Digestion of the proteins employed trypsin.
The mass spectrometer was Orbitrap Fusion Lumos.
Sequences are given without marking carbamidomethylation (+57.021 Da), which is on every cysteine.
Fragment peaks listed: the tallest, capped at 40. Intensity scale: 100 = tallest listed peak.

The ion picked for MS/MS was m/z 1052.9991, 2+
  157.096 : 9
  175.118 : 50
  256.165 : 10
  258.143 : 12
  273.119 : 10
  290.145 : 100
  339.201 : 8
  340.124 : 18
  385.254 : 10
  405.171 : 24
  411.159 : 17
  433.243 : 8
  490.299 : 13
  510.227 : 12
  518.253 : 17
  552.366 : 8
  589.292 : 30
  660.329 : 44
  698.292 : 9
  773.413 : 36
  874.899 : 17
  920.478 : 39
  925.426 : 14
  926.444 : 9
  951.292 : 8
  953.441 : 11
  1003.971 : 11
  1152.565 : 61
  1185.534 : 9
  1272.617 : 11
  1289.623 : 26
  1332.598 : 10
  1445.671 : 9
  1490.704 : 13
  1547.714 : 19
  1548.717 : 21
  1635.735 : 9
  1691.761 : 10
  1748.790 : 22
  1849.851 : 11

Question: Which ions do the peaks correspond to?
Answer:
ion	m/z
y1	175.118
y2	290.145
y3	405.171
y4	518.253
y5	589.292
y6	660.329
y7	773.413
y8	920.478
y10	1152.565
y11	1289.623
y14	1490.704
y15	1547.714
y17	1691.761
y18	1748.790
y18++	874.899
y19	1849.851
y19++	925.426
b2	157.096
b3	256.165
b12	953.441
b14	1185.534
b15	1332.598
b16	1445.671
y2-NH3	273.119
b4-H2O	339.201
internal GVT	258.143
y15 isotope	1548.717

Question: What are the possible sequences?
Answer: {"VGVTGGSGGGSHTMFLAAIDDR": "99%"}

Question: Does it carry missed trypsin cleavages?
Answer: Zero missed sites.

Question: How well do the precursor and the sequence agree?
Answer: The m/z should be 1053.0077 in theory, so the error is -8.1 ppm.

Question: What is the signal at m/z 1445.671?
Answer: Assignment for m/z 1445.671: b16, i.e. the first 16 residues (VGVTGGSGGGSHTMFL), charge 1+.

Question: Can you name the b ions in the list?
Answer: b2, b3, b12, b14, b15 and b16.